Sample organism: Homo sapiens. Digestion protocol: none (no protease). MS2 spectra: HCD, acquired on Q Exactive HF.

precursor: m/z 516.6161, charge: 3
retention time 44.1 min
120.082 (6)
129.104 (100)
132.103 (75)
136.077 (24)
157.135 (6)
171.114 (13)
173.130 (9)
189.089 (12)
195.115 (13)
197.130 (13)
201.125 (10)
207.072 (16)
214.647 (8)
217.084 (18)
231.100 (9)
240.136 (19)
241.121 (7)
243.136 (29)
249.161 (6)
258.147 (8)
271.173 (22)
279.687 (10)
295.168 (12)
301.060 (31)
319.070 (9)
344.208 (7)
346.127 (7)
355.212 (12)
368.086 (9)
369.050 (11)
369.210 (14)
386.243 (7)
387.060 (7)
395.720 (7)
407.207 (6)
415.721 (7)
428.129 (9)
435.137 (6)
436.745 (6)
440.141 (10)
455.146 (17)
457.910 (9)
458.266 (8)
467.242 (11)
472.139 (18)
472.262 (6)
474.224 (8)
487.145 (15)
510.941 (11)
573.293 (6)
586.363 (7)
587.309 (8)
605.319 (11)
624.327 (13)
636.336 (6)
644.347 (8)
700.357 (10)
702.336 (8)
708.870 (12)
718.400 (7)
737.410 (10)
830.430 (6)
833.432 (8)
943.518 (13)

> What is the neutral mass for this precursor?
Computed: 1546.826 Da. Method: (m/z − 1.00728) × 3.

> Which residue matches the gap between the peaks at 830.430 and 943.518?
Difference 113.088, in line with leucine or isoleucine (L/I) (residue mass 113.084).

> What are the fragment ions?
132.103: y1, 240.136: b2-H2O, 241.121: b2-NH3, 243.136: y2-H2O, 258.147: b2, 346.127: internal SEE, 386.243: b3, 407.207: b7-NH3(2+), 415.721: b7(2+), 458.266: internal EKTV, 472.262: b8(2+), 474.224: internal KSEE, 510.941: p-NH3(3+), 573.293: y10-NH3(2+), 586.363: b5, 587.309: y5-H2O, 605.319: y5, 644.347: b11(2+), 700.357: b12-NH3(2+), 708.870: b12(2+), 718.400: y6, 830.430: b7, 833.432: y7, 943.518: b8

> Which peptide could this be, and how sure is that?
KEKTVEDLKSEEL 0.99

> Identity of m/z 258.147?
m/z 258.147 is assigned as b2, that is, the first 2 residues (KE), charge 1+.

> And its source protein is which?
Protein Shroom2 (SHROOM2, Q13796), residues 1307 to 1319.

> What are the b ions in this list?
b2, b3, b5, b7, b8, b11 and b12.

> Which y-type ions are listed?
y1, y5, y6 and y7.